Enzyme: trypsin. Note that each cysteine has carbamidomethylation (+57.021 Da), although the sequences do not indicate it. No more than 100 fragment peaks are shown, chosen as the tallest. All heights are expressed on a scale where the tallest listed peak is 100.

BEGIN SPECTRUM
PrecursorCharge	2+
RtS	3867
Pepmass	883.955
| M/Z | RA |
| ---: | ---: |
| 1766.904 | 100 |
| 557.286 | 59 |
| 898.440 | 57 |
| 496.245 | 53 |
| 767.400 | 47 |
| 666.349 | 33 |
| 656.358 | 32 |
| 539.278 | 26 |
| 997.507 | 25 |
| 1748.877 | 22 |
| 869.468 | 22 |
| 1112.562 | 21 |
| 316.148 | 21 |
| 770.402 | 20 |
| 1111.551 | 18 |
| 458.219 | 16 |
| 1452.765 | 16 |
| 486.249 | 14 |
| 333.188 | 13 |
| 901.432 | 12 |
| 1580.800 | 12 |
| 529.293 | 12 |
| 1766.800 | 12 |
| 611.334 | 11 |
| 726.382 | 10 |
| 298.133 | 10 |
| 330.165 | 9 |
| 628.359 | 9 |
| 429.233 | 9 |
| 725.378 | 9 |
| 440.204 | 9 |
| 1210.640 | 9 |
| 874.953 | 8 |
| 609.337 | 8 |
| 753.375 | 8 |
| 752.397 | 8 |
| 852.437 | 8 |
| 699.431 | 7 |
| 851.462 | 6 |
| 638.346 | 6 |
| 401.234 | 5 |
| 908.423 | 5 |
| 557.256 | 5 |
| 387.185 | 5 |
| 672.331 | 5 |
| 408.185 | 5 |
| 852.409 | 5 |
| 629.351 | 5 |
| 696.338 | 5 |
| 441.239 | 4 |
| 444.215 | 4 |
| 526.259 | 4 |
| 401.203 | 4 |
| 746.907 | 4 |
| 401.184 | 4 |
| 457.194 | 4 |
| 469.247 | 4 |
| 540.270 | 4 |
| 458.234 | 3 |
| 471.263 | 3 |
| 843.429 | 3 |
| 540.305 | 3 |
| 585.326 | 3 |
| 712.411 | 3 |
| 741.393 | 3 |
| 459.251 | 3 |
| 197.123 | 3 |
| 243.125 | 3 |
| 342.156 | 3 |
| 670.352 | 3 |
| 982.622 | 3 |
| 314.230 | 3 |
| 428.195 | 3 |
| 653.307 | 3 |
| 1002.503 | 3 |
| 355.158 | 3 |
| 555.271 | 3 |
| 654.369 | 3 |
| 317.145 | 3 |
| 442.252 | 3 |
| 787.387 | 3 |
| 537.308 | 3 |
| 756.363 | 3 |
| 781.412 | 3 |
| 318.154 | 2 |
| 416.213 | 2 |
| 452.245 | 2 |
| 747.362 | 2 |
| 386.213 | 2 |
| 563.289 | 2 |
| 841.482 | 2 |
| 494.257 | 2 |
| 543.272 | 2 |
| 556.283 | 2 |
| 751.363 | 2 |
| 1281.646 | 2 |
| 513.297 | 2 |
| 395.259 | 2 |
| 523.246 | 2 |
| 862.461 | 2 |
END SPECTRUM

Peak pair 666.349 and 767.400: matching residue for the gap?
Observed difference: 101.051. Matching residue: threonine (T). Residue mass: 101.048.

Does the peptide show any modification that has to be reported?
The answer is no.

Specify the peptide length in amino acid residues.
A total of 17 residues.

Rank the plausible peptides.
1. VSELGAVNVMTGIYTGR 0.99

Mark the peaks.
p (1766.90), b6 (557.29), y8 (898.44), y4 (496.25), y7 (767.40), y6 (666.35), b7 (656.36), b6-18 (539.28), y9 (997.51), b9 (869.47), y10 13C (1112.56), b3 (316.15), b8 (770.40), y10 (1111.55), b5 (486.25), y3 (333.19), y15 (1580.80), a6 (529.29), y14(2+) (726.38), b3-18 (298.13), internal-SEL (330.17), a7 (628.36), b4 (429.23), p-18(2+) (874.95), y5 (609.34), b8-17 (753.38), b8-18 (752.40), b9-17 (852.44), b9-18 (851.46), b7-18 (638.35), a4 (401.23), internal-SELG (387.19), y10(2+) (556.28), y12 (1281.65)

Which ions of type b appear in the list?
b3, b4, b5, b6, b7, b8 and b9.

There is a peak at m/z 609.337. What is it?
It is y5 at m/z 609.337: the last 5 residues (IYTGR), charge 1+.

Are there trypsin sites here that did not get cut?
No site was missed.